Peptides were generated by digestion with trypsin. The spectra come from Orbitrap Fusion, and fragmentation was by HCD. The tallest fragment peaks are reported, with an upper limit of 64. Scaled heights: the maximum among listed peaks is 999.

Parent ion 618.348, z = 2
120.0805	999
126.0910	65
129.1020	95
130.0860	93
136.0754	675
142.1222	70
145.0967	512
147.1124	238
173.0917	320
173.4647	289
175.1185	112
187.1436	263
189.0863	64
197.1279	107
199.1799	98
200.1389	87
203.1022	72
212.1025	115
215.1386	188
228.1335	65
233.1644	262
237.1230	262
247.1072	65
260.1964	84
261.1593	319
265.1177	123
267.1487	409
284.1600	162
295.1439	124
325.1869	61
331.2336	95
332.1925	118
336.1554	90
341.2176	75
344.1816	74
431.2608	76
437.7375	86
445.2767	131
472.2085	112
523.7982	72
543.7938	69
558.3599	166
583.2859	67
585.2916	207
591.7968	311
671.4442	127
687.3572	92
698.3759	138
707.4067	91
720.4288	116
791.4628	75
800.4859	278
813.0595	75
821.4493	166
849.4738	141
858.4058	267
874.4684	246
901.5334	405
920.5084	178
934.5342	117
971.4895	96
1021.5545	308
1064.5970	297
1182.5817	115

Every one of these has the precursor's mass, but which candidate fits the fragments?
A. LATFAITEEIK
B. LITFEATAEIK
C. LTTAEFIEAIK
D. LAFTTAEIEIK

Answer: C

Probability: 99%
Assigned peaks: 147.1124 -> y1; 260.1964 -> y2; 331.2336 -> y3; 720.4288 -> y6; 849.4738 -> y7; 920.5084 -> y8; 1021.5545 -> y9; 215.1386 -> b2; 129.1020 -> y1-H2O; 130.0860 -> y1-NH3; 197.1279 -> b2-H2O; 187.1436 -> a2; 120.0805 -> imm F